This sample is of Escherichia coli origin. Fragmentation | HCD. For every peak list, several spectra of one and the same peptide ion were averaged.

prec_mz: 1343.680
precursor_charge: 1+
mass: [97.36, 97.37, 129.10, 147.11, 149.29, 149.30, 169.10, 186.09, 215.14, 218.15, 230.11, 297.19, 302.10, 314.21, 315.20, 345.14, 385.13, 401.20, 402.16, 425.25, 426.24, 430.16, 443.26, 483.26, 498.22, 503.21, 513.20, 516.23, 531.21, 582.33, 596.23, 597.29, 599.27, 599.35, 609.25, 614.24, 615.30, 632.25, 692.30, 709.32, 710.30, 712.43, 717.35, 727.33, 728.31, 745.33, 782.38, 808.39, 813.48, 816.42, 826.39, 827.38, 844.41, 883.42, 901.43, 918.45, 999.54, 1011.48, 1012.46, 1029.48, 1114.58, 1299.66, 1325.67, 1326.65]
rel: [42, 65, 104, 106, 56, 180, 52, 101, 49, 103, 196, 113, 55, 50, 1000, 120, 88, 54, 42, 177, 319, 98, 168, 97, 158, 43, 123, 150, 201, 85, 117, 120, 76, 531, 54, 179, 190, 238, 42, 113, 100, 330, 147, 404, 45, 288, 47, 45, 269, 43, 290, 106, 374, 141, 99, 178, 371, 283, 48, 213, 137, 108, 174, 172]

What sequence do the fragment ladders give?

The 1+ precursor at m/z 1343.680 corresponds to a neutral mass of 1342.673 Da.

y ions read from the C-terminal end; the starting point is water plus a proton (19.018):
y1 147.11: +128.09 = K
y2 218.15: +71.04 = A
y3 315.20: +97.05 = P
y4 443.26: +128.06 = Q
y ion 599.35: +156.09 = perhaps R, or G + V (order unknown)
y ion 712.43: +113.08 = L/I
y ion 813.48: +101.05 = T
y ion 999.54: +186.06 = perhaps W, or A + D, or E + G (order unknown)
y ion 1114.58: +115.04 = D
Step from the final y ion to the whole peptide (MH+): 229.10 = perhaps Q + T (order unknown)

Stepping through the b ions from the N-terminus, beginning from a proton (1.007):
b2 230.11: +229.10 = perhaps Q + T (order unknown)
b3 345.14: +115.03 = D
b4 402.16: +57.02 = G
b5 531.21: +129.05 = E
b6 632.25: +101.04 = T
b7 745.33: +113.08 = L/I
b8 844.41: +99.08 = V
b9 901.43: +57.02 = G
b10 1029.48: +128.05 = Q
The last b ion falls 296.19 short of MH+ minus water, which corresponds to an unread stretch

From these steps alone: {229.10}DGETLVGQPAK. Mass does not tell L from I, so L stands for either.

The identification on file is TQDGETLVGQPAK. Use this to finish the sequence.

The gap of 229.10 is TQ, calculated 229.106.
Calculated mass 1342.673 Da; observed 1342.673 Da.

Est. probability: 99%
Annotated peaks: 147.11 [y1+ +K]; 218.15 [y2+ +A]; 315.20 [y3+ +P]; 443.26 [y4+ +Q]; 599.35 [y6+ +VG]; 712.43 [y7+ +L]; 813.48 [y8+ +T]; 999.54 [y10+ +GE]; 1114.58 [y11+ +D]; 230.11 [b2+ +TQ]; 345.14 [b3+ +D]; 402.16 [b4+ +G]; 531.21 [b5+ +E]; 632.25 [b6+ +T]; 745.33 [b7+ +L]; 844.41 [b8+ +V]; 901.43 [b9+ +G]; 1029.48 [b10+ +Q]; 129.10 [y1-H2O+]; 297.19 [y3-H2O+]; 425.25 [y4-H2O+]; 582.33 [y6-NH3+]; 614.24 [b6-H2O+]; 727.33 [b7-H2O+]; 728.31 [b7-NH3+]; 826.39 [b8-H2O+]; 827.38 [b8-NH3+]; 883.42 [b9-H2O+]; 1011.48 [b10-H2O+]; 1012.46 [b10-NH3+]; 503.21 [a5+]; 717.35 [a7+]; 816.42 [a8+]; 1325.67 [prec-H2O+]; 1326.65 [prec-NH3+]; 169.10 [internal PA]; 186.09 [internal GQ]; 215.14 [internal TL]; 302.10 [internal DGE]; 314.21 [internal TLV]; 401.20 [internal GETL]; 430.16 [internal QDGE]